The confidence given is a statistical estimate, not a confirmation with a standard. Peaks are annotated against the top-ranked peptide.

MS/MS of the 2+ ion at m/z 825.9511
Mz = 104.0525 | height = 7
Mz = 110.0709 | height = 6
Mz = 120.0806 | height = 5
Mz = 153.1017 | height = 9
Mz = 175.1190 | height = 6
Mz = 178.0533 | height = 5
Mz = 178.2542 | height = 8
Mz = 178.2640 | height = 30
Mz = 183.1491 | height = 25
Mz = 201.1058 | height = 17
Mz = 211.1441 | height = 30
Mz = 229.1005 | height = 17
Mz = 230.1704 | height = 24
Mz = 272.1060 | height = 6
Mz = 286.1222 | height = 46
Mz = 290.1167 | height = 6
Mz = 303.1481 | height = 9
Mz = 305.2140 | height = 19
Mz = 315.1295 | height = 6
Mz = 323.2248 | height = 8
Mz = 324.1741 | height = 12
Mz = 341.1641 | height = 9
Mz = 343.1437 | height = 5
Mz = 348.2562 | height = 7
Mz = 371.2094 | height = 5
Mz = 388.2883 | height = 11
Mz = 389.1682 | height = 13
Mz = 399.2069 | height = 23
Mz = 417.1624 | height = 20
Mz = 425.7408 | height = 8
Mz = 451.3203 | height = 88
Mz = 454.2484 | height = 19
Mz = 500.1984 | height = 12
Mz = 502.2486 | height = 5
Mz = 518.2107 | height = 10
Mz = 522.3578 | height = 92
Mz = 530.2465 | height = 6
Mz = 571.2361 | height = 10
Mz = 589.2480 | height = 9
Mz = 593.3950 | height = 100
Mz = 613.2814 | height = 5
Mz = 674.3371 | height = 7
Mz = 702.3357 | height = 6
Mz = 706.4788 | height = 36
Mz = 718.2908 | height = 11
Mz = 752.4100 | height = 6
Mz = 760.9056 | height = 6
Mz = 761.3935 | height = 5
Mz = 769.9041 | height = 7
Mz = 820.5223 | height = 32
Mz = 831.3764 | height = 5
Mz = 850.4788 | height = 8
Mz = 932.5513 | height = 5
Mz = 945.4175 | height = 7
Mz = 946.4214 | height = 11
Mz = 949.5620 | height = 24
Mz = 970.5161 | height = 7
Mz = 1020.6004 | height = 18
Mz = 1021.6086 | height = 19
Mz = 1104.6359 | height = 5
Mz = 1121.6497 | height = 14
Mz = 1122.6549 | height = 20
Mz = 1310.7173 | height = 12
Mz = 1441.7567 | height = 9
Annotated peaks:
ion	m/z
y_1+	451.3203
y_2+	522.3578
y_3+	593.3950
y_4+	706.4788
y_5+	820.5223
y_6+	949.5620
y_7+	1020.6004
y_8+	1121.6497
b_2+	211.1441
b_4+	399.2069
b_5+	530.2465
b_7+	702.3357
b_8+	831.3764
b_9+	945.4175
b_3-H2O+	324.1741
b_6-H2O+	613.2814
a_2+	183.1491
a_4+	371.2094
a_5+	502.2486
a_7+	674.3371
internal PM-CO	201.1058
internal PM	229.1005
internal GMT-H2O	272.1060
internal PMG	286.1222
internal GMT	290.1167
internal AEN	315.1295
internal PMGM	417.1624
internal PMGMT	518.2107
internal PMGMTA	589.2480
Imm-M	104.0525
cleaved tag	305.2140
y_7+ 13C	1021.6086
ID: LPMGMTAENLAAK[TMTpro], probability 99%
Modifications: a TMTpro tag on K13; Formula: C65[13C]7H124N16[15N]2O21S2; Calculated mass: 1649.8805 Da; Precursor error: +4.3 ppm; Bond coverage: 10 of 12; Protein match: 3-ketoacyl-CoA thiolase, mitochondrial (Acaa2, Q8BWT1); Protein positions: 159-171; Protein's organism: Mus musculus; Stretches of unproven order: L1-P2, M3-G4

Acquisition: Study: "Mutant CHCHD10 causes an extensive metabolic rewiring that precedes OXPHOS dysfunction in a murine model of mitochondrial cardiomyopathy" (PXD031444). The analysed material came from Mus musculus. Conditions of this sample: material: heart. Proteolysis was carried out with trypsin. Precursors were fragmented using HCD; instrument: Orbitrap Fusion Lumos.